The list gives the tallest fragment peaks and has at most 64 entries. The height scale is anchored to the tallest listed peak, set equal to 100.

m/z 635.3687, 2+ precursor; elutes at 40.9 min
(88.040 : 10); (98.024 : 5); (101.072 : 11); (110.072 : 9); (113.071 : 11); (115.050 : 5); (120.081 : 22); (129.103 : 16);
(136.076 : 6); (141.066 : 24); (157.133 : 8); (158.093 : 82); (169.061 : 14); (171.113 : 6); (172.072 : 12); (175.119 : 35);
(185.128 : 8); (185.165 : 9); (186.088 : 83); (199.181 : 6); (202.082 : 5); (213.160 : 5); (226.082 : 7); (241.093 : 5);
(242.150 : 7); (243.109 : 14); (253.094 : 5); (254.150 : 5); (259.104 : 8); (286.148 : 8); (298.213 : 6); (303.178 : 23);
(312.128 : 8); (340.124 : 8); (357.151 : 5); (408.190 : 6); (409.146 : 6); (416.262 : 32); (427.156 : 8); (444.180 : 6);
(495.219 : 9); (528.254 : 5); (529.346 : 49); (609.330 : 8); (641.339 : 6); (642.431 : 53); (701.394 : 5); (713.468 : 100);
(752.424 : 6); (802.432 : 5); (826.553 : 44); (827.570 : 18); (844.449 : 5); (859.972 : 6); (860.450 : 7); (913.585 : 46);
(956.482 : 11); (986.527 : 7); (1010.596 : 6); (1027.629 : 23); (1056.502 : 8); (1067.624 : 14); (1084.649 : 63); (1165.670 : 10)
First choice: [Carbamidomethyl]-GAGNSLALLIQR
P(correct): 80%
Could also be: anything else - 20%
Precursor neutral mass: 1268.723 Da
Peak identities:
101.07	imm Q
115.05	b1
157.13	LA-CO internal
158.09	a2
172.07	GN internal
175.12	y1
185.13	LA internal
186.09	b2
202.08	NS internal
241.09	GNS-H2O internal
242.15	IQ internal
243.11	b3
259.10	GNS internal
286.15	y2-NH3
298.21	LAL internal
303.18	y2
340.12	b4-NH3
357.15	b4
416.26	y3
427.16	b5-NH3
444.18	b5
529.35	y4
642.43	y5
713.47	y6
826.55	y7
913.59	y8
1010.60	y9-NH3
1027.63	y9
1067.62	y10-NH3
1084.65	y10

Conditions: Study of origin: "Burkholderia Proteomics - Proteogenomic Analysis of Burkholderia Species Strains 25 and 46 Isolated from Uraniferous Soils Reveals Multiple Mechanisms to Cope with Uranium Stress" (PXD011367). Organism(s): Burkholderia sp. H5.7(2011). Sample conditions: strain: SRS-46; genome: SAMN08567954; material: cells; treatment: untreated (no uranium); dose: 0 µM uranium; time: 1 day; medium: 4 M medium with 0.04% yeast extract. The sample was digested using trypsin. The data come from Q Exactive.